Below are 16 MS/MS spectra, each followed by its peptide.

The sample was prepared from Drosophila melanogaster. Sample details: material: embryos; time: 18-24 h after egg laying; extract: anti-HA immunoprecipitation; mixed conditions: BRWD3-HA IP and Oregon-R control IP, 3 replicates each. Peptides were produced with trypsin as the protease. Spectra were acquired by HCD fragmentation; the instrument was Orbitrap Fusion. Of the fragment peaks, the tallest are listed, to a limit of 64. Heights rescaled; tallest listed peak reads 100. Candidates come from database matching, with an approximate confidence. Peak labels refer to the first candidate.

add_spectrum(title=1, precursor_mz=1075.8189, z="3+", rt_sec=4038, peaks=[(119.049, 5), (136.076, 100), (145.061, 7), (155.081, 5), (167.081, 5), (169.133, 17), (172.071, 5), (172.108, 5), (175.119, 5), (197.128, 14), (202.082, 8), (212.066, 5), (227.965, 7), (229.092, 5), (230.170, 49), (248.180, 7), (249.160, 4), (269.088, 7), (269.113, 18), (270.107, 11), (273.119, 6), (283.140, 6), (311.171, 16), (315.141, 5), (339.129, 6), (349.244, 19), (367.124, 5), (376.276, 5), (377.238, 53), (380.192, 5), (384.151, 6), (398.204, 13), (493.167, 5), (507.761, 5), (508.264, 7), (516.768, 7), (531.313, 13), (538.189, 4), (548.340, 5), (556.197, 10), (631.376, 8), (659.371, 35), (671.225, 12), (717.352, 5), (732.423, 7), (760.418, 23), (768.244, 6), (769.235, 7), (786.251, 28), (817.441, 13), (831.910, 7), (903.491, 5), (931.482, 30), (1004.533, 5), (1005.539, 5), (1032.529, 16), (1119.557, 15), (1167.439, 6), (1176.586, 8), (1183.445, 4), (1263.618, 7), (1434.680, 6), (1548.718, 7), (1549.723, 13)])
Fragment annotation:
| m/z | ion |
|---|---|
| 269.113 | y2 |
| 1167.439 | y11 |
| 377.238 | b1 |
| 531.313 | b3 |
| 659.371 | b4 |
| 760.418 | b5 |
| 817.441 | b6 |
| 931.482 | b7 |
| 1032.529 | b8 |
| 1119.557 | b9 |
| 1176.586 | b10 |
| 1263.618 | b11 |
| 1434.680 | b13 |
| 1548.718 | b14 |
| 349.244 | a1 |
| 631.376 | a4 |
| 732.423 | a5 |
| 903.491 | a7 |
| 1004.533 | a8 |
| 145.061 | int(SG) |
| 155.081 | int(PG) |
| 169.133 | int(PV-CO) |
| 172.071 | int(GN) |
| 197.128 | int(PV) |
| 202.082 | int(NS) |
| 229.092 | int(NN) |
| 270.107 | int(PGD) |
| 273.119 | int(TGN) |
| 283.140 | int(PGQ) |
| 311.171 | int(PVN) |
| 384.151 | int(PGDN) |
| 398.204 | int(PVNS) |
| 556.197 | int(PGDNGD) |
| 136.076 | imm(Y) |
| 230.170 | whole tag |
| 1005.539 | a8 isotope |
| 1549.723 | b14 isotope |
ID: (tmt)-FPGQTGNTSGSGNNLPVNSPGDNGDDDLYS 90%
PTMs: a TMT 6/10/11-plex tag on the N-terminus
Molecular formula: C131[13C]4H202N37[15N]O54
Share of listed intensity explained: 77%

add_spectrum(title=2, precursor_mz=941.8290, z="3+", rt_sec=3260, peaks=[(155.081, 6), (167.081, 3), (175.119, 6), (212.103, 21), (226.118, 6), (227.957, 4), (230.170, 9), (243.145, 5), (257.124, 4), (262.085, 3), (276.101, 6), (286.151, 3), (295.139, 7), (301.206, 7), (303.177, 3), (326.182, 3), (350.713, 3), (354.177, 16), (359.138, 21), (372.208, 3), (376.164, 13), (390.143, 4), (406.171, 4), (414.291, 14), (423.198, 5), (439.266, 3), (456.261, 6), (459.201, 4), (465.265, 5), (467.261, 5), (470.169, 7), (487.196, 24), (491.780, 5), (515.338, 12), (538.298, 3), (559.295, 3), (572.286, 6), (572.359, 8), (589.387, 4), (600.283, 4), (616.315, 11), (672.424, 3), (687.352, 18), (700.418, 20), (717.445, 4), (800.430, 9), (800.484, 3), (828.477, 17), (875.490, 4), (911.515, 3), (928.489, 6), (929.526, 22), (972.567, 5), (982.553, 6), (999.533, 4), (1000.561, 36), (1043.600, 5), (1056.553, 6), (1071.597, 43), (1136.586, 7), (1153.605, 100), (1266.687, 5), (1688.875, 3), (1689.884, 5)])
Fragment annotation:
| m/z | ion |
|---|---|
| 175.119 | y1 |
| 303.177 | y2 |
| 559.295 | y5 |
| 616.315 | y6 |
| 687.352 | y7 |
| 800.430 | y8 |
| 928.489 | y9 |
| 999.533 | y10 |
| 1056.553 | y11 |
| 1153.605 | y12 |
| 1266.687 | y13 |
| 301.206 | b1 |
| 414.291 | b2 |
| 515.338 | b3 |
| 572.359 | b4 |
| 700.418 | b5 |
| 828.477 | b6 |
| 929.526 | b7 |
| 1000.561 | b8 |
| 1071.597 | b9 |
| 286.151 | y2-NH3 |
| 1136.586 | y12-NH3 |
| 1688.875 | y17-CH4SO |
| 911.515 | b7-H2O |
| 982.553 | b8-H2O |
| 672.424 | a5 |
| 800.484 | a6 |
| 972.567 | a8 |
| 1043.600 | a9 |
| 155.081 | int(PG) |
| 212.103 | int(PN) |
| 226.118 | int(PGA) |
| 257.124 | int(QQ) |
| 262.085 | int(NM(ox)) |
| 276.101 | int(M(ox)Q) |
| 354.177 | int(AAPN) |
| 359.138 | int(PNM(ox)) |
| 390.143 | int(NM(ox)Q) |
| 467.261 | int(PGAQI) |
| 487.196 | int(PNM(ox)Q) |
| 538.298 | int(PGAQIA) |
| 600.283 | int(PNM(ox)QI) |
| 230.170 | whole tag |
| 1689.884 | y17-CH4SO isotope |
ID: (tmt)-AITGQQTAAPNM(ox)QIPGAQIAGGAQQR 99%
PTMs: a TMT 6/10/11-plex tag on the N-terminus and oxidation on M12
Molecular formula: C115[13C]4H200N37[15N]O39S
Share of listed intensity explained: 85%

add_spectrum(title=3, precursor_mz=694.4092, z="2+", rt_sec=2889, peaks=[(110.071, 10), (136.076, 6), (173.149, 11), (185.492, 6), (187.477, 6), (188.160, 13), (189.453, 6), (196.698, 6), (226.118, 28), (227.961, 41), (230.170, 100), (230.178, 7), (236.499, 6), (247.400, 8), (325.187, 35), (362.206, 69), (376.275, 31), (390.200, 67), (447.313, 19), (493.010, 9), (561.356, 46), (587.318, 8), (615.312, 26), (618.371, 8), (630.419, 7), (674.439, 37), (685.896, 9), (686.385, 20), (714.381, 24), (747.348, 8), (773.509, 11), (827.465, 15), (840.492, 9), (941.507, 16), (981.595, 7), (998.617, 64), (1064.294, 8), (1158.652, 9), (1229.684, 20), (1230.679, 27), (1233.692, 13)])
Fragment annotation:
| m/z | ion |
|---|---|
| 376.275 | y1 |
| 447.313 | y2 |
| 561.356 | y3 |
| 674.439 | y4 |
| 773.509 | y5 |
| 998.617 | y7 |
| 390.200 | b1 |
| 615.312 | b3 |
| 714.381 | b4 |
| 827.465 | b5 |
| 941.507 | b6 |
| 981.595 | y7-NH3 |
| 362.206 | a1 |
| 587.318 | a3 |
| 686.385 | a4 |
| 685.896 | parent-NH3++ |
| 226.118 | int(PQ) |
| 325.187 | int(PQV) |
| 230.170 | whole tag |
ID: (tmt)-C(cam)PQVINAK(tmt) 99%
PTMs: a TMT 6/10/11-plex tag on the N-terminus, carbamidomethylation on C1 and a TMT 6/10/11-plex tag on K8
Molecular formula: C55[13C]8H108N14[15N]2O16S
Share of listed intensity explained: 72%

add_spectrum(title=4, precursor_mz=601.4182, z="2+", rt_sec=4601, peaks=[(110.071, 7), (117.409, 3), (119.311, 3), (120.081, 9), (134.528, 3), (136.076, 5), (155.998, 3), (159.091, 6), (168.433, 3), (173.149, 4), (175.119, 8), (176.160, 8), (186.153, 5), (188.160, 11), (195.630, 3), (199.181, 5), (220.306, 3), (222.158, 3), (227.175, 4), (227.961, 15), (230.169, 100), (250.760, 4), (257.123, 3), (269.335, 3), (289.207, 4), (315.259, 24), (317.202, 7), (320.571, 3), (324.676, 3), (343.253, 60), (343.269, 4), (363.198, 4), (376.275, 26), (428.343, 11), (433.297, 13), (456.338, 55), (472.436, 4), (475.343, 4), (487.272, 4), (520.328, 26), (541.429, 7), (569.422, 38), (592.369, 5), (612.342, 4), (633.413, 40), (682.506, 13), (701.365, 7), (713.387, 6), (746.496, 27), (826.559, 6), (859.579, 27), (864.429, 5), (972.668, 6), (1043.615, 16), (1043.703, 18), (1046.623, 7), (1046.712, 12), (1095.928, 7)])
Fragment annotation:
| m/z | ion |
|---|---|
| 376.275 | y1 |
| 433.297 | y2 |
| 520.328 | y3 |
| 633.413 | y4 |
| 746.496 | y5 |
| 859.579 | y6 |
| 343.253 | b1 |
| 456.338 | b2 |
| 569.422 | b3 |
| 682.506 | b4 |
| 826.559 | b6 |
| 315.259 | a1 |
| 428.343 | a2 |
| 541.429 | a3 |
| 199.181 | int(LI-CO) |
| 227.175 | int(LI) |
| 230.169 | whole tag |
ID: (tmt)-LLILSGK(tmt) 99%
PTMs: a TMT 6/10/11-plex tag on the N-terminus and a TMT 6/10/11-plex tag on K7
Molecular formula: C51[13C]8H106N10[15N]2O13
Share of listed intensity explained: 67%

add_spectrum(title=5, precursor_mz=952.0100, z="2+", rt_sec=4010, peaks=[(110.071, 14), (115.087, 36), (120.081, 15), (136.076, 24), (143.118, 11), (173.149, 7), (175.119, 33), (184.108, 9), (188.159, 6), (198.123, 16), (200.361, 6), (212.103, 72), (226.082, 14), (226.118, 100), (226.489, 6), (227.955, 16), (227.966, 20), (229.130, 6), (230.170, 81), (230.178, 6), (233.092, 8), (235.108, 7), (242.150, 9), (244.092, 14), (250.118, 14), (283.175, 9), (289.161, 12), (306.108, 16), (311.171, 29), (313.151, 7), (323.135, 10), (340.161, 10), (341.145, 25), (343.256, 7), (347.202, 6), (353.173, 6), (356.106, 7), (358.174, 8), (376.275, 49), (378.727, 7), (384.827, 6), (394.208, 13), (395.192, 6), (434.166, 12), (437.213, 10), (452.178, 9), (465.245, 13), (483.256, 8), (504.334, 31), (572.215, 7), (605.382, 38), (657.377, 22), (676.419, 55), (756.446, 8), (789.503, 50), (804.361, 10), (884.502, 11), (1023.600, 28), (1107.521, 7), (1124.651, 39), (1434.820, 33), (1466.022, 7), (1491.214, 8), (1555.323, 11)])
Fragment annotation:
| m/z | ion |
|---|---|
| 376.275 | y1 |
| 504.334 | y2 |
| 605.382 | y3 |
| 676.419 | y4 |
| 789.503 | y5 |
| 1023.600 | y7 |
| 1124.651 | y8 |
| 1434.820 | y11 |
| 244.092 | b2 |
| 341.145 | b3 |
| 226.082 | b2-H2O |
| 323.135 | b3-H2O |
| 452.178 | b4-NH3 |
| 313.151 | a3 |
| 311.171 | int(PNV) |
| 340.161 | int(NPQ) |
| 437.213 | int(NPQP) |
| 483.256 | int(PNVTA) |
| 136.076 | imm(Y) |
| 230.170 | whole tag |
ID: (ac)-SNPQPNVTAYLATQK(tmt) 99%
PTMs: acetylation on the N-terminus and a TMT 6/10/11-plex tag on K15
Molecular formula: C81[13C]4H136N21[15N]O27
Share of listed intensity explained: 47%

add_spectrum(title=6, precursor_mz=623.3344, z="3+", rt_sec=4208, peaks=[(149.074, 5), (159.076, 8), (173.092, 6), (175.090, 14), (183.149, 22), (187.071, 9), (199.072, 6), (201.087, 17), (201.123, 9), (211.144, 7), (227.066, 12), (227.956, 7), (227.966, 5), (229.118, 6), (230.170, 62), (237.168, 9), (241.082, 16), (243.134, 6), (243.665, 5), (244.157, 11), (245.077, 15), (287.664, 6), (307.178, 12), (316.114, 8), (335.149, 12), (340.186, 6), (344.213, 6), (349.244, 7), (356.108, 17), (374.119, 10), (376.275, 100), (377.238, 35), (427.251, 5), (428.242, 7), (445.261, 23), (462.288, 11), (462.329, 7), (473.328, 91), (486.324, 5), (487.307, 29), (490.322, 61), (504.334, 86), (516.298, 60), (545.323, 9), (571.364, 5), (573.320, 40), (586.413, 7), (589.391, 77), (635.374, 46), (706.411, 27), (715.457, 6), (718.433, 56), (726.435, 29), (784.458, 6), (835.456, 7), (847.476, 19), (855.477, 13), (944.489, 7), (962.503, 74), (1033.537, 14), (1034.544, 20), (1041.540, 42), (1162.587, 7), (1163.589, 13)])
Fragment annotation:
| m/z | ion |
|---|---|
| 376.275 | y1 |
| 504.334 | y2 |
| 635.374 | y3 |
| 706.411 | y4 |
| 835.456 | y5 |
| 377.238 | b1 |
| 490.322 | b2 |
| 589.391 | b3 |
| 718.433 | b4 |
| 847.476 | b5 |
| 962.503 | b6 |
| 1033.537 | b7 |
| 1162.587 | b8 |
| 486.324 | y2-H2O |
| 487.307 | y2-NH3 |
| 244.157 | y2-NH3++ |
| 944.489 | b6-H2O |
| 349.244 | a1 |
| 462.329 | a2 |
| 159.076 | int(DA-CO) |
| 173.092 | int(AE-CO) |
| 187.071 | int(DA) |
| 201.087 | int(AE) |
| 201.123 | int(VE-CO) |
| 227.066 | int(ED-H2O) |
| 229.118 | int(VE) |
| 245.077 | int(ED) |
| 316.114 | int(EDA) |
| 356.108 | int(EED-H2O) |
| 374.119 | int(EED) |
| 230.170 | whole tag |
ID: (tmt)-FIVEEDAEAMQK(tmt) 99%
PTMs: a TMT 6/10/11-plex tag on the N-terminus and a TMT 6/10/11-plex tag on K12
Molecular formula: C77[13C]8H136N16[15N]2O26S
Share of listed intensity explained: 62%

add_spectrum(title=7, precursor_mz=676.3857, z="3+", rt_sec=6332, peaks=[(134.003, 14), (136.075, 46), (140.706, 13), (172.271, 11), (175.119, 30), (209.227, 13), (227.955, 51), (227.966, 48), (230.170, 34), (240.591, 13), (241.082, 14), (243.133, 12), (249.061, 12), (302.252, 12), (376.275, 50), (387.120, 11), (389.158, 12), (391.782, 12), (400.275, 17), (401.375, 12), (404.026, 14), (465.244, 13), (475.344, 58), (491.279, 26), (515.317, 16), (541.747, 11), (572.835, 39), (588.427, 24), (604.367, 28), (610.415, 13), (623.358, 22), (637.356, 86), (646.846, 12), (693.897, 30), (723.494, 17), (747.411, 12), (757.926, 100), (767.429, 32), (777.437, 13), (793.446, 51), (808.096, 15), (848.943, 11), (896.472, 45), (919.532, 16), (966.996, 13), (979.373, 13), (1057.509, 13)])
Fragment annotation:
| m/z | ion |
|---|---|
| 376.275 | y1 |
| 475.344 | y2 |
| 588.427 | y3 |
| 919.532 | y6 |
| 491.279 | b2 |
| 604.367 | b3 |
| 767.429 | b4 |
| 896.472 | b5 |
| 136.075 | imm(Y) |
| 230.170 | whole tag |
ID: (tmt)-NFIYELVDDTLVK(tmt) 99%
PTMs: a TMT 6/10/11-plex tag on the N-terminus and a TMT 6/10/11-plex tag on K13
Molecular formula: C89[13C]8H153N17[15N]2O27
Share of listed intensity explained: 31%

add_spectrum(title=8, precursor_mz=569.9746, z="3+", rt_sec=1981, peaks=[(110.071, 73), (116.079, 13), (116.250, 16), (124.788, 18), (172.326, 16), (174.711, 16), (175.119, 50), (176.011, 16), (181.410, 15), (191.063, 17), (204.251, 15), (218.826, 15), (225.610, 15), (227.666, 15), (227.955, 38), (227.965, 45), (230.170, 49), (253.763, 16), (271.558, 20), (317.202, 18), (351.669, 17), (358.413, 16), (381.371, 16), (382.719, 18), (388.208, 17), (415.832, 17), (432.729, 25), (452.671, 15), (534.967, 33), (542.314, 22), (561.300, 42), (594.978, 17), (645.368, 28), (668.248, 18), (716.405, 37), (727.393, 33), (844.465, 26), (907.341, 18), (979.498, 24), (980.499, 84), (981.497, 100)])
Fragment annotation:
| m/z | ion |
|---|---|
| 175.119 | y1 |
| 645.368 | y7 |
| 716.405 | y8 |
| 844.465 | y9 |
| 317.202 | b1 |
| 542.314 | b3 |
| 727.393 | b5 |
| 432.729 | b6++ |
| 110.071 | imm(H) |
| 230.170 | whole tag |
ID: (tmt)-SPQANHQAGSVAGVR 99%
PTMs: a TMT 6/10/11-plex tag on the N-terminus
Molecular formula: C68[13C]4H119N24[15N]O23
Share of listed intensity explained: 32%

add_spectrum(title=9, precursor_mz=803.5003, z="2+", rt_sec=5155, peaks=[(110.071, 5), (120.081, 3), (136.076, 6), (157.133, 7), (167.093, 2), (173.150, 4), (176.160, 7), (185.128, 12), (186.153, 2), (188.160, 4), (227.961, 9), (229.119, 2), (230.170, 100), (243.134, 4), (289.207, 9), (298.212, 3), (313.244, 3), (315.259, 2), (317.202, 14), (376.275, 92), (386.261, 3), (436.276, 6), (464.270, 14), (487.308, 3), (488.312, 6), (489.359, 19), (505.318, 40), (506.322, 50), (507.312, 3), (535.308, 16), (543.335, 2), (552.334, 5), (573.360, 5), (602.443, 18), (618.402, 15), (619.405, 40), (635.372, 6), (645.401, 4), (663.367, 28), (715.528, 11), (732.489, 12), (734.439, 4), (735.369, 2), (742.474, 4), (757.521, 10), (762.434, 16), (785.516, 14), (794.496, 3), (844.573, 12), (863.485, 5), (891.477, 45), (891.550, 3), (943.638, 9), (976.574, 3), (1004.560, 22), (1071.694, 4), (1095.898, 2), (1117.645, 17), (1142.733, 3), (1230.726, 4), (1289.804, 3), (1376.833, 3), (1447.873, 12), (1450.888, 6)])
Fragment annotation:
| m/z | ion |
|---|---|
| 376.275 | y1 |
| 489.359 | y2 |
| 602.443 | y3 |
| 715.528 | y4 |
| 844.573 | y5 |
| 943.638 | y6 |
| 1071.694 | y7 |
| 1142.733 | y8 |
| 1289.804 | y9 |
| 645.401 | y9++ |
| 317.202 | b1 |
| 464.270 | b2 |
| 535.308 | b3 |
| 663.367 | b4 |
| 762.434 | b5 |
| 891.477 | b6 |
| 1004.560 | b7 |
| 1117.645 | b8 |
| 1230.726 | b9 |
| 289.207 | a1 |
| 436.276 | a2 |
| 507.312 | a3 |
| 635.372 | a4 |
| 734.439 | a5 |
| 863.485 | a6 |
| 794.496 | parent-H2O++ |
| 229.119 | int(VE) |
| 243.134 | int(EI) |
| 120.081 | imm(F) |
| 230.170 | whole tag |
ID: (tmt)-SFAQVEILLK(tmt) 99%
PTMs: a TMT 6/10/11-plex tag on the N-terminus and a TMT 6/10/11-plex tag on K10
Molecular formula: C70[13C]8H130N14[15N]2O19
Share of listed intensity explained: 62%

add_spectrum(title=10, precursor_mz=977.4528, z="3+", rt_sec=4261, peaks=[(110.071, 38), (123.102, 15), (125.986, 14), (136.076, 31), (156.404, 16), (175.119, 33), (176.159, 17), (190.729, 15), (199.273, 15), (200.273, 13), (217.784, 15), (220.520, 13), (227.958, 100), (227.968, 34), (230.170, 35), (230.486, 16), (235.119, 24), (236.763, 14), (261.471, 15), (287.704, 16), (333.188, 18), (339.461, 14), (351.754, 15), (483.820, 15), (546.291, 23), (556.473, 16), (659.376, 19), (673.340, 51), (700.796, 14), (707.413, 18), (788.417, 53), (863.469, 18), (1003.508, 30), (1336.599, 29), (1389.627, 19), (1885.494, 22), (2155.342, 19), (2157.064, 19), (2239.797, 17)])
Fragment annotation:
| m/z | ion |
|---|---|
| 175.119 | y1 |
| 333.188 | y3 |
| 673.340 | y6 |
| 546.291 | b3 |
| 659.376 | b4 |
| 788.417 | b5 |
| 1003.508 | b7 |
| 136.076 | imm(Y) |
| 230.170 | whole tag |
ID: (tmt)-GVC(cam)LESQTEQAYTC(cam)IC(cam)QPGWTGR 90%
PTMs: a TMT 6/10/11-plex tag on the N-terminus, carbamidomethylation on C3, carbamidomethylation on C14 and carbamidomethylation on C16
Molecular formula: C120[13C]4H193N34[15N]O41S3
Share of listed intensity explained: 32%

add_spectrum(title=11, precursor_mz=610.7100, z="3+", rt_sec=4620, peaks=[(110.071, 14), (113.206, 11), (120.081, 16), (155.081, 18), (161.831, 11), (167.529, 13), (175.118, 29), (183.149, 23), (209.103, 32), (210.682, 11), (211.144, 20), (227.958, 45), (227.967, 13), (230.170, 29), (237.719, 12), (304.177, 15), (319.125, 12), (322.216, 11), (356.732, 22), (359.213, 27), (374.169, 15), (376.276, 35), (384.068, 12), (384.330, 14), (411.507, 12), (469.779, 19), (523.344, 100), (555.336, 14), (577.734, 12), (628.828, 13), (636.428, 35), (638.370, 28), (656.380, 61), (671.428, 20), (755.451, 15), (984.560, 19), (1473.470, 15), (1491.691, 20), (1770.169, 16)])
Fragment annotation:
| m/z | ion |
|---|---|
| 376.276 | y1 |
| 523.344 | y2 |
| 636.428 | y3 |
| 359.213 | b1 |
| 555.336 | b3 |
| 656.380 | b4 |
| 755.451 | b5 |
| 984.560 | b8 |
| 638.370 | b4-H2O |
| 155.081 | int(GP) |
| 183.149 | int(PL-CO) |
| 211.144 | int(PL) |
| 120.081 | imm(F) |
| 230.170 | whole tag |
ID: (tmt)-EPVTVATGPLIFK(tmt) 99%
PTMs: a TMT 6/10/11-plex tag on the N-terminus and a TMT 6/10/11-plex tag on K13
Molecular formula: C81[13C]8H146N16[15N]2O22
Share of listed intensity explained: 51%

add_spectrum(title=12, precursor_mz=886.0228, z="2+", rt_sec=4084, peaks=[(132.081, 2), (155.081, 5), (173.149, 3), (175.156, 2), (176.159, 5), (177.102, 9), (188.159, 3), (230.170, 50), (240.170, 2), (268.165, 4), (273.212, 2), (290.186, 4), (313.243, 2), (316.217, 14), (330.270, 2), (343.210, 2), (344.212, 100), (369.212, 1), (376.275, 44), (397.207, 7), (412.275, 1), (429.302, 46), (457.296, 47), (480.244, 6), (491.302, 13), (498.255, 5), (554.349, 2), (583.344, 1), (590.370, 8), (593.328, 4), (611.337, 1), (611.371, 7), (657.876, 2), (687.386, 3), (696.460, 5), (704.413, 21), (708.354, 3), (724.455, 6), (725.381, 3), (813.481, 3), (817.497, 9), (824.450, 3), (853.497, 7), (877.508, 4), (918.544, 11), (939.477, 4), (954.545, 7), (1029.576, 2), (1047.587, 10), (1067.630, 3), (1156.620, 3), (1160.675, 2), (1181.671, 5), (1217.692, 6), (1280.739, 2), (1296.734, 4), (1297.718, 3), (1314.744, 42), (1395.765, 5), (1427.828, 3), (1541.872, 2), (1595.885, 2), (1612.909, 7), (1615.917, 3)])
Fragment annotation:
| m/z | ion |
|---|---|
| 376.275 | y1 |
| 491.302 | y2 |
| 590.370 | y3 |
| 704.413 | y4 |
| 817.497 | y5 |
| 918.544 | y6 |
| 1047.587 | y7 |
| 1160.675 | y8 |
| 1217.692 | y9 |
| 1314.744 | y10 |
| 657.876 | y10++ |
| 1427.828 | y11 |
| 344.212 | b1 |
| 457.296 | b2 |
| 554.349 | b3 |
| 611.371 | b4 |
| 724.455 | b5 |
| 853.497 | b6 |
| 954.545 | b7 |
| 1067.630 | b8 |
| 1181.671 | b9 |
| 1280.739 | b10 |
| 1395.765 | b11 |
| 687.386 | y4-NH3 |
| 1029.576 | y7-H2O |
| 1296.734 | y10-H2O |
| 1297.718 | y10-NH3 |
| 316.217 | a1 |
| 429.302 | a2 |
| 696.460 | a5 |
| 877.508 | parent-NH3++ |
| 155.081 | int(PG) |
| 268.165 | int(IPG) |
| 397.207 | int(PGIE) |
| 498.255 | int(PGIET) |
| 611.337 | int(PGIETI) |
| 230.170 | whole tag |
ID: (tmt)-NIPGIETINVDK(tmt) 99%
PTMs: a TMT 6/10/11-plex tag on the N-terminus and a TMT 6/10/11-plex tag on K12
Molecular formula: C73[13C]8H137N17[15N]2O24
Share of listed intensity explained: 86%

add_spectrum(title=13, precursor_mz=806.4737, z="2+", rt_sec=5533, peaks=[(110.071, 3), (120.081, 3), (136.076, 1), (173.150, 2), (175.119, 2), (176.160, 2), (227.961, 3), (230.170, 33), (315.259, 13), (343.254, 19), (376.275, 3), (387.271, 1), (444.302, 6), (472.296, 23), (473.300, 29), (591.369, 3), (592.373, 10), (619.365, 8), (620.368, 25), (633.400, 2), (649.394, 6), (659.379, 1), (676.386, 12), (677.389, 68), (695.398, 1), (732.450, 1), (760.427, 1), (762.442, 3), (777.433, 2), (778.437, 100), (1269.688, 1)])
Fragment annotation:
| m/z | ion |
|---|---|
| 175.119 | y1 |
| 387.271 | y3 |
| 1269.688 | y10 |
| 343.254 | b1 |
| 732.450 | b4 |
| 315.259 | a1 |
| 110.071 | imm(H) |
| 120.081 | imm(F) |
| 230.170 | whole tag |
ID: (tmt)-LLEFLQHDVIR 90%
PTMs: a TMT 6/10/11-plex tag on the N-terminus
Molecular formula: C72[13C]4H123N18[15N]O19
Share of listed intensity explained: 20%

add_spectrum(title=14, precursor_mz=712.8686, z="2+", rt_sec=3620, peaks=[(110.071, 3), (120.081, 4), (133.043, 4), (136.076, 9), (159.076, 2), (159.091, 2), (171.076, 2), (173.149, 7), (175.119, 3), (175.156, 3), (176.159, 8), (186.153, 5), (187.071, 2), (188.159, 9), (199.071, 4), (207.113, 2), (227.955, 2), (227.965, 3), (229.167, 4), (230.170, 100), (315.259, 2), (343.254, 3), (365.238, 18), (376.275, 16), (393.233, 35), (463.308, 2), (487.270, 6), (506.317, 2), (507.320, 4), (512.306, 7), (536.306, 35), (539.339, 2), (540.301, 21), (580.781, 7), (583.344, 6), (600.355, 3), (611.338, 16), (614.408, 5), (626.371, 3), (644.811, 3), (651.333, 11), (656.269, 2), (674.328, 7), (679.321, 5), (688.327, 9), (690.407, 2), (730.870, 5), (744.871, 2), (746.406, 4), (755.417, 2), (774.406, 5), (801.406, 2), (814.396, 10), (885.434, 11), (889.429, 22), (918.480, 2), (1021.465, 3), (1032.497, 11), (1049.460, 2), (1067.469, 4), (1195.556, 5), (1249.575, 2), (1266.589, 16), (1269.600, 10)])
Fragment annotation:
| m/z | ion |
|---|---|
| 376.275 | y1 |
| 536.306 | y2 |
| 651.333 | y3 |
| 814.396 | y4 |
| 885.434 | y5 |
| 1032.497 | y6 |
| 393.233 | b1 |
| 540.301 | b2 |
| 611.338 | b3 |
| 774.406 | b4 |
| 889.429 | b5 |
| 1049.460 | b6 |
| 365.238 | a1 |
| 512.306 | a2 |
| 583.344 | a3 |
| 746.406 | a4 |
| 1021.465 | a6 |
| 120.081 | imm(F) |
| 133.043 | imm(C(cam)) |
| 136.076 | imm(Y) |
| 230.170 | whole tag |
ID: (tmt)-YFAYDC(cam)K(tmt) 99%
PTMs: a TMT 6/10/11-plex tag on the N-terminus, carbamidomethylation on C6 and a TMT 6/10/11-plex tag on K7
Molecular formula: C61[13C]8H99N11[15N]2O17S
Share of listed intensity explained: 66%

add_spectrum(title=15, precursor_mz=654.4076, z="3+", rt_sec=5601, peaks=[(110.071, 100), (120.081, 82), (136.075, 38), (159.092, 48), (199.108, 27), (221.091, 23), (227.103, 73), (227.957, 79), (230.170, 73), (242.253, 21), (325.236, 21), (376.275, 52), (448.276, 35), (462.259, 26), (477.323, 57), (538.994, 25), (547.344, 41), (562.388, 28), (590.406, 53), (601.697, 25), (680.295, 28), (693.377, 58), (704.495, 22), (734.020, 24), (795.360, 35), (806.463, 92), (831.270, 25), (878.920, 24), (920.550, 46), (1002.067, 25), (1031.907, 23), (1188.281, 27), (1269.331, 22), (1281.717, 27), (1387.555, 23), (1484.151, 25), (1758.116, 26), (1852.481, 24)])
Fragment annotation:
| m/z | ion |
|---|---|
| 376.275 | y1 |
| 477.323 | y2 |
| 590.406 | y3 |
| 693.377 | b4 |
| 806.463 | b5 |
| 120.081 | imm(F) |
| 230.170 | whole tag |
ID: (tmt)-TFSQILPEIIITK(tmt) 90%
PTMs: a TMT 6/10/11-plex tag on the N-terminus and a TMT 6/10/11-plex tag on K13
Molecular formula: C87[13C]8H159N17[15N]2O24
Share of listed intensity explained: 31%

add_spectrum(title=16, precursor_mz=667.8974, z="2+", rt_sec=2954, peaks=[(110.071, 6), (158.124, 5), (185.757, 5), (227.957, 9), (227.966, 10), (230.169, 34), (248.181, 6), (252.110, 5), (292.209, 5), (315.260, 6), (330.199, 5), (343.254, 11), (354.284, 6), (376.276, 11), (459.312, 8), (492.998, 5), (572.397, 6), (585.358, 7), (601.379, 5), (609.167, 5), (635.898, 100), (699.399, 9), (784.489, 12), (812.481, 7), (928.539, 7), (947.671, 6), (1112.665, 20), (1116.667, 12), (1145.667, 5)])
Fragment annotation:
| m/z | ion |
|---|---|
| 376.276 | y1 |
| 343.254 | b1 |
| 585.358 | b3 |
| 699.399 | b4 |
| 812.481 | b5 |
| 459.312 | y2-CH4SO |
| 572.397 | y3-CH4SO |
| 928.539 | y6-CH4SO |
| 315.260 | a1 |
| 784.489 | a5 |
| 635.898 | parent-CH4SO++ |
| 230.169 | whole tag |
ID: (tmt)-LQNNIM(ox)K(tmt) 99%
PTMs: a TMT 6/10/11-plex tag on the N-terminus, oxidation on M6 and a TMT 6/10/11-plex tag on K7
Molecular formula: C52[13C]8H105N13[15N]2O16S
Share of listed intensity explained: 64%